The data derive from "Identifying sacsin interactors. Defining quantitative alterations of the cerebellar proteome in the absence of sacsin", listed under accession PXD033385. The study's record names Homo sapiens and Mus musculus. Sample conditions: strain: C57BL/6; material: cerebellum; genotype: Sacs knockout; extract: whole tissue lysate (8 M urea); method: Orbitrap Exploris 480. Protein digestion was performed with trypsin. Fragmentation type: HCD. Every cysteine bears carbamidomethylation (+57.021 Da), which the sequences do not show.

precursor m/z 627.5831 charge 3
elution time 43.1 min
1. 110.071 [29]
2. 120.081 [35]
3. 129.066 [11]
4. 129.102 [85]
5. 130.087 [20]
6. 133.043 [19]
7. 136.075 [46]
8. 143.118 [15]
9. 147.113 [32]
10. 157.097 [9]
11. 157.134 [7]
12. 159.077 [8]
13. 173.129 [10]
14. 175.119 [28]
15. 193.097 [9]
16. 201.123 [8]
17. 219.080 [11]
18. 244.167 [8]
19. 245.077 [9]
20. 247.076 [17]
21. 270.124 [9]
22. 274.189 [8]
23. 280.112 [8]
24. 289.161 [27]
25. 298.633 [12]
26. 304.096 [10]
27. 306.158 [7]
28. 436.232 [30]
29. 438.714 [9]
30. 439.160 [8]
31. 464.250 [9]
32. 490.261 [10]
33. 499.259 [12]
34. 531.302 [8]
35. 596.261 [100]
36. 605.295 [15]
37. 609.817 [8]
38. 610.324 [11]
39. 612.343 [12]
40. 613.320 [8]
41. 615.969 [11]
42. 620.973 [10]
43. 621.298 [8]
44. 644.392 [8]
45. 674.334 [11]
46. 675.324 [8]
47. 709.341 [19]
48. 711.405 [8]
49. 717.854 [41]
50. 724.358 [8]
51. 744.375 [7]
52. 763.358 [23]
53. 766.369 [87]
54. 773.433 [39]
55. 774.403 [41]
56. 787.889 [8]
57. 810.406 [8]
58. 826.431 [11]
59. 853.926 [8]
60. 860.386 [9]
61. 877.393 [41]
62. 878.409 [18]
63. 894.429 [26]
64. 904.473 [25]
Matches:
* MDGYSCDGTQGICFGGR: 99%
Error: -0.7 ppm; Intensity explained: 42%; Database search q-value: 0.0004; Measured neutral mass: 1879.727 Da; Order taken from the database: M1-D2, Y4-T9
Fragment ions:
1. 110.071 [29] n/a
2. 120.081 [35] imm F
3. 129.066 [11] n/a
4. 129.102 [85] n/a
5. 130.087 [20] n/a
6. 133.043 [19] imm C(cam)
7. 136.075 [46] imm Y
8. 143.118 [15] n/a
9. 147.113 [32] n/a
10. 157.097 [9] n/a
11. 157.134 [7] n/a
12. 159.077 [8] internal GT
13. 173.129 [10] n/a
14. 175.119 [28] y1
15. 193.097 [9] n/a
16. 201.123 [8] n/a
17. 219.080 [11] a2
18. 244.167 [8] n/a
19. 245.077 [9] n/a
20. 247.076 [17] b2
21. 270.124 [9] n/a
22. 274.189 [8] n/a
23. 280.112 [8] n/a
24. 289.161 [27] y3
25. 298.633 [12] y5++
26. 304.096 [10] b3
27. 306.158 [7] n/a
28. 436.232 [30] y4
29. 438.714 [9] n/a
30. 439.160 [8] n/a
31. 464.250 [9] n/a
32. 490.261 [10] n/a
33. 499.259 [12] n/a
34. 531.302 [8] n/a
35. 596.261 [100] y5
36. 605.295 [15] n/a
37. 609.817 [8] n/a
38. 610.324 [11] n/a
39. 612.343 [12] n/a
40. 613.320 [8] n/a
41. 615.969 [11] n/a
42. 620.973 [10] n/a
43. 621.298 [8] n/a
44. 644.392 [8] n/a
45. 674.334 [11] n/a
46. 675.324 [8] n/a
47. 709.341 [19] y6
48. 711.405 [8] n/a
49. 717.854 [41] n/a
50. 724.358 [8] n/a
51. 744.375 [7] n/a
52. 763.358 [23] n/a
53. 766.369 [87] y7
54. 773.433 [39] n/a
55. 774.403 [41] n/a
56. 787.889 [8] n/a
57. 810.406 [8] n/a
58. 826.431 [11] n/a
59. 853.926 [8] n/a
60. 860.386 [9] n/a
61. 877.393 [41] y8-NH3
62. 878.409 [18] n/a
63. 894.429 [26] y8
64. 904.473 [25] n/a
Probably mixed in: VRQFIEMVNGTDSEVR, charge 3, m/z 627.31; its peaks: y2 = 274.189 | y4 = 490.261 | b4 = 531.302 | b5 = 644.392 | y7 = 763.358 | b6 = 773.433 | b7 = 904.473